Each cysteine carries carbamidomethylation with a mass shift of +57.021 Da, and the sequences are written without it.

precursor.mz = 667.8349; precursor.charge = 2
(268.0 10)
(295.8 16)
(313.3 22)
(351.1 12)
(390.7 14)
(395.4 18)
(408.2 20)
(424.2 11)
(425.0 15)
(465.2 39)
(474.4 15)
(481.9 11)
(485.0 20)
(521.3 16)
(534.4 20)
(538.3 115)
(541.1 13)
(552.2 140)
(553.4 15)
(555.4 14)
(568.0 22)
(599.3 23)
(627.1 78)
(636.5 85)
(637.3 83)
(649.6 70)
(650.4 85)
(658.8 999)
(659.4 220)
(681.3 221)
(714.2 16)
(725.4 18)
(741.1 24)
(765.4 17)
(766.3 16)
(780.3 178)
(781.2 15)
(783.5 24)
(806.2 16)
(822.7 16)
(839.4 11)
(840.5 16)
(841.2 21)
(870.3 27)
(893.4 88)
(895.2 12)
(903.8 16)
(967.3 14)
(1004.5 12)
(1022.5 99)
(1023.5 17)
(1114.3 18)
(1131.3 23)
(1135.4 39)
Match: QAIELVESGGM[+15.9949]GK (confidence 99%)
PTMs: oxidation on M11; Calculated mass: 1333.6548 Da; Error: +0.4 ppm; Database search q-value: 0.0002; Species: Homo sapiens; Measured neutral mass: 1333.655 Da
Marked peaks:
313.3 → b3
408.2 → y4
465.2 → y5
538.3 → b5-17
552.2 → y6
658.8 → p-18^2+
681.3 → y7
780.3 → y8
781.2 → y8 M+1
783.5 → b7
870.3 → b8
893.4 → y9
1022.5 → y10
1023.5 → y10 M+1
1135.4 → y11

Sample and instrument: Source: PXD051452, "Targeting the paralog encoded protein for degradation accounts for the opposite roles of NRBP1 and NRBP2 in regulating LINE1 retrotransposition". This one is from Homo sapiens. Experimental condition: strain: MCF-7; material: cells; extract: immunoprecipitate, in-gel trypsin digest. Digestion enzyme: trypsin. Fragments were measured at unit resolution, so match them within 0.5 m/z.